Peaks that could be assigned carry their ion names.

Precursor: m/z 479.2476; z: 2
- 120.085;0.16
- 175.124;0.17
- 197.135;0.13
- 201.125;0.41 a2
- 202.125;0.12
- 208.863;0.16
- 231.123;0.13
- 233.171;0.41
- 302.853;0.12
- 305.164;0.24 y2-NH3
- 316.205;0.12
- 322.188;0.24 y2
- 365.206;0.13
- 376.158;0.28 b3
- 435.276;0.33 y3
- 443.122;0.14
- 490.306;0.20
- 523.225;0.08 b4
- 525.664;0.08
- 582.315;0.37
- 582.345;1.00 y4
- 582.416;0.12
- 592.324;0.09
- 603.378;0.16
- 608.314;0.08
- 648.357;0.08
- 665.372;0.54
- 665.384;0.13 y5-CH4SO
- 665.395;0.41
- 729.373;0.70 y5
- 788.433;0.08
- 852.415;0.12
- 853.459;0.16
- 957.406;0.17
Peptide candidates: {"DLM[+15.9949]FIFR": "95%"}
Modifications: oxidation on M3
Elemental formula: C45H68N10O11S
Share of listed intensity explained: 43%
Bond coverage: 4 of 6
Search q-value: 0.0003

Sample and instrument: The sample was prepared from Mus musculus. Sample conditions: strain: C57BL/6J; material: periodontal ligament, mesial side (compression); treatment: orthodontic tooth movement (Ni-Ti coil spring, 25 gf); time: 14 days. Digested with trypsin. MS used: TripleTOF 5600.